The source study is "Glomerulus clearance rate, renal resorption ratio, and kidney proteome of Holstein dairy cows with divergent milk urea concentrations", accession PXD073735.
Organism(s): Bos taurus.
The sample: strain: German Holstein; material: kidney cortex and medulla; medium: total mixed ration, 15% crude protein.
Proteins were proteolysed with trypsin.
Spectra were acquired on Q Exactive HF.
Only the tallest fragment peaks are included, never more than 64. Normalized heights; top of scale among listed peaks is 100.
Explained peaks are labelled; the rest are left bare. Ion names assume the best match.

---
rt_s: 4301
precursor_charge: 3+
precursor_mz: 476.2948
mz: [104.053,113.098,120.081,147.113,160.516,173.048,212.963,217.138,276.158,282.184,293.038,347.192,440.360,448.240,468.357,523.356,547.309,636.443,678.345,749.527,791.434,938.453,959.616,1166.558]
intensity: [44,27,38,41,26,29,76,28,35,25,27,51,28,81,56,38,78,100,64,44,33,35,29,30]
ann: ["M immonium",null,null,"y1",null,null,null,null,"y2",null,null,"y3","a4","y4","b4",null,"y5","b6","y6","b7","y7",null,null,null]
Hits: {"KILIPALMVTAEK": 0.99}
Modified residues: none; Elemental formula: C66H119N15O17S; Theoretical neutral mass: 1425.8629 Da; Share of listed intensity explained: 62%; Cleavages seen: 8 of 12; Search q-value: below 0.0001; Protein: Epoxide hydrolase 2 (EPHX2, F6QS88); Location: 509-521; Organism: Bos taurus; Stretches of unproven order: K1-I4, P5-A6